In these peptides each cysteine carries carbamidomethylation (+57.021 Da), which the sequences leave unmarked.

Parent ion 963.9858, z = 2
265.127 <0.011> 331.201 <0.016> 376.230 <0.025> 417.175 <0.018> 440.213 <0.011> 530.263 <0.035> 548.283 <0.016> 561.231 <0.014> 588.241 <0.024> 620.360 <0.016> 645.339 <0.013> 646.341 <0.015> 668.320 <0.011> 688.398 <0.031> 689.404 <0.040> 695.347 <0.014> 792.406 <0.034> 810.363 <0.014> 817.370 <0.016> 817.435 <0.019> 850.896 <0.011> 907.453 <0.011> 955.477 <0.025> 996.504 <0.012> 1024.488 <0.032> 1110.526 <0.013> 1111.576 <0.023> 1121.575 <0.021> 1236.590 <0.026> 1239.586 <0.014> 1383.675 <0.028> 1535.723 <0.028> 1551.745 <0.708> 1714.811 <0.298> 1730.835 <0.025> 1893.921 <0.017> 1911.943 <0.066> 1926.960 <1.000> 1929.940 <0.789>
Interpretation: VLYPNDNFFEGK[hydroxyisobutyryl]ELR [speculative, 35%]; other [fair, 65%]
Measured neutral mass: 1925.957 Da
Labelled peaks:
265.127 <0.011> [?] 331.201 <0.016> [?] 376.230 <0.025> [?] 417.175 <0.018> [?] 440.213 <0.011> [?] 530.263 <0.035> [?] 548.283 <0.016> [?] 561.231 <0.014> [?] 588.241 <0.024> [PNDNF internal] 620.360 <0.016> [?] 645.339 <0.013> [?] 646.341 <0.015> [?] 668.320 <0.011> [?] 688.398 <0.031> [y5] 689.404 <0.040> [?] 695.347 <0.014> [?] 792.406 <0.034> [?] 810.363 <0.014> [?] 817.370 <0.016> [?] 817.435 <0.019> [y6] 850.896 <0.011> [?] 907.453 <0.011> [?] 955.477 <0.025> [prec-NH3(2+)] 996.504 <0.012> [?] 1024.488 <0.032> [?] 1110.526 <0.013> [b9] 1111.576 <0.023> [y8] 1121.575 <0.021> [?] 1236.590 <0.026> [?] 1239.586 <0.014> [?] 1383.675 <0.028> [?] 1535.723 <0.028> [?] 1551.745 <0.708> [y12] 1714.811 <0.298> [y13] 1730.835 <0.025> [?] 1893.921 <0.017> [?] 1911.943 <0.066> [?] 1926.960 <1.000> [prec] 1929.940 <0.789> [?]

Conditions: The sample was prepared from Mus musculus. Recorded for this sample: material: kidney. The protein sample was treated with trypsin for digestion. The mass spectrometer used for acquisition was timsTOF Pro. Charge deconvolution was applied to those fragments whose charge was readable.